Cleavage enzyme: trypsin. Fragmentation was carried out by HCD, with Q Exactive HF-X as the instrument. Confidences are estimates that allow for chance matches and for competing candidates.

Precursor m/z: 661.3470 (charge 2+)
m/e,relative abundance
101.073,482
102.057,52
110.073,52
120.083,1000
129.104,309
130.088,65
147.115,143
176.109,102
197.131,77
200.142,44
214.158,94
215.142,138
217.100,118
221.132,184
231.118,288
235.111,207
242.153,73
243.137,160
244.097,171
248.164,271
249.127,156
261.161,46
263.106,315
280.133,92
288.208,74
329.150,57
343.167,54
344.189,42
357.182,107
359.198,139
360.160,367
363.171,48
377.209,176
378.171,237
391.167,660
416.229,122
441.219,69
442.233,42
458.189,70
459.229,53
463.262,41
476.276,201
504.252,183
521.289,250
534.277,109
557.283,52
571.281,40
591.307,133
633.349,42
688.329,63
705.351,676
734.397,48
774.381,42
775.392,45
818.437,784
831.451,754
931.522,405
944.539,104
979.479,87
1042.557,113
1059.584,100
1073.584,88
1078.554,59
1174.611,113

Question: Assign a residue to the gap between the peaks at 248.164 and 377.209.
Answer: They sit 129.045 apart, and that matches glutamate (E) (residue mass 129.043).

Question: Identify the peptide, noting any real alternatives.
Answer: {"FDQLINDVETK": 0.99}

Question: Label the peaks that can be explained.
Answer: {"imm. F": 120.083, "y7": 818.437, "y6": 705.351, "b3": 391.167, "imm. Q": 101.073, "y8": 931.522, "b2": 263.106, "y1-18": 129.104, "y2": 248.164, "y9-18^2+": 521.289, "a2": 235.111, "y4": 476.276, "b4": 504.252, "y3": 377.209, "internal DQ": 244.097, "y1": 147.115, "y3-18": 359.198, "y5": 591.307, "y9-17": 1042.557, "y10": 1174.611, "internal DQL": 357.182, "y9": 1059.584, "internal QL-28": 214.158, "internal QL": 242.153, "y1-17": 130.088, "y6-17": 688.329, "internal NDV": 329.150, "internal IND": 343.167, "imm. E": 102.057, "a3": 363.171, "internal INDV": 442.233}
Looks chimeric with: FTELPTVC(cam)VQK, charge 2, m/z 661.35; its peaks: b2 249.127, b3 378.171, y4 534.277, y5 633.349, y6 734.397, y7 831.451, y8 944.539, y9 1073.584